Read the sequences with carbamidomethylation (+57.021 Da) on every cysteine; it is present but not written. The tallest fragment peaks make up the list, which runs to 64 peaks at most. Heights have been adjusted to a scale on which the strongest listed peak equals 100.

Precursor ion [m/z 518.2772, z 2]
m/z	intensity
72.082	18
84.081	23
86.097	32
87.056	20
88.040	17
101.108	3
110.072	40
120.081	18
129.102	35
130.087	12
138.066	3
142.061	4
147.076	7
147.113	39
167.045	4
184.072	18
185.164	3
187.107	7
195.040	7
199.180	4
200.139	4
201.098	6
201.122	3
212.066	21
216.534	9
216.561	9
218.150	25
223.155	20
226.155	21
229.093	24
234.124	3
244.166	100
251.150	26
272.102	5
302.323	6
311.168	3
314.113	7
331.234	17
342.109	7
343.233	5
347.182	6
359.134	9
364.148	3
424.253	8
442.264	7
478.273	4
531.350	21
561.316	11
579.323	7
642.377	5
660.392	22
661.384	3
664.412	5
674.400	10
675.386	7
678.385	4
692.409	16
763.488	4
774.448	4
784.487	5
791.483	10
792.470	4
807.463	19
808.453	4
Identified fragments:
- y1 +K, 147.113
- y2 +A, 218.150
- y3 +I, 331.234
- y5 +SI, 531.350
- y6 +E, 660.392
- y7 +F, 807.463
- b2 +NN, 229.093
- y1-H2O, 129.102
- y1-NH3, 130.087
- y2-H2O, 200.139
- y2-NH3, 201.122
- y6-H2O, 642.377
- b2-NH3, 212.066
- b3-NH3, 359.134
- a1, 87.056
- a2, 201.098
- FES internal, 364.148
- K-NH3 immonium, 84.081
- L/I immonium, 86.097
- K immonium, 101.108
- F immonium, 120.081
Match: NNFESIIAK
Est. probability: 99%
Mods: none; Elemental formula: C46H74N12O15; Error: +0.2 ppm; Explained intensity: 43%; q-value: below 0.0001; Protein match: Transketolase (QR46_3322, A0A132NRR6); Location: 291-299; Species: Giardia duodenalis; Neutral mass: 1034.540 Da; Order not fixed by the main ion series: S5-I6

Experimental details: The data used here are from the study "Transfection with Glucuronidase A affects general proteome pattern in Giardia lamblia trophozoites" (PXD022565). The specimen is from Giardia duodenalis assemblage B. Conditions of this sample: strain: WBC6; material: trophozoites; genotype: wild type (untransfected); medium: modified TYI-S-33. The proteins had been digested by trypsin. Fragmentation: HCD; instrument: Q Exactive HF.